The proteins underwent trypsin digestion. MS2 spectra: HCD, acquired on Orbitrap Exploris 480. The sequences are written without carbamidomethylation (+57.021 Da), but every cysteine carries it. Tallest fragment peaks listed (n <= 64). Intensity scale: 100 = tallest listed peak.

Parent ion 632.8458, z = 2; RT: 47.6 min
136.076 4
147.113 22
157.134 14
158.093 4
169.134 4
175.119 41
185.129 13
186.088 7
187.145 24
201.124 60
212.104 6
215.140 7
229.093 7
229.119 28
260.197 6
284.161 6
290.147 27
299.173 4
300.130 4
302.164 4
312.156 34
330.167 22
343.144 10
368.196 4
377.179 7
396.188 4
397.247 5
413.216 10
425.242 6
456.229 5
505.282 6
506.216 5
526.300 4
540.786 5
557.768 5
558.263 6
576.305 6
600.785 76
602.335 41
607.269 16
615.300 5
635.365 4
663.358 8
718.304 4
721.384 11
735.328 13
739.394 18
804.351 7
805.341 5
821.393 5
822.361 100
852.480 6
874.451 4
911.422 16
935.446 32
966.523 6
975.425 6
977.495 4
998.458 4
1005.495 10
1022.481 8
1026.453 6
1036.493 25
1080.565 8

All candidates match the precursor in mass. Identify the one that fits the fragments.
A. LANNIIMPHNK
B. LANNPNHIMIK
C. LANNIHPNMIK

LANNIHPNMIK, option C. The b and y ions that match come to 11 for A, 12 for B and 17 for C.

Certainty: 0.99
Fragment assignments:
* 147.113 = y1
* 157.134 = a2
* 185.129 = b2
* 260.197 = y2
* 299.173 = b3
* 300.130 = int ANN
* 343.144 = int PNM
* 396.188 = b4-NH3
* 413.216 = b4
* 456.229 = int PNMI
* 505.282 = y4
* 526.300 = b5
* 540.786 = y9^2
* 576.305 = y10^2
* 602.335 = y5
* 635.365 = a6
* 663.358 = b6
* 739.394 = y6
* 852.480 = y7
* 874.451 = b8
* 966.523 = y8
* 977.495 = a9
* 1005.495 = b9
* 1080.565 = y9
Likely also present: DLTISQTESDR, 2+, precursor 632.81. Ions: y1 175.119, b2 229.119, y2 290.147, b3 330.167, y3 377.179, y5 607.269, y6 735.328, y7 822.361, y8 935.446, y9 1036.493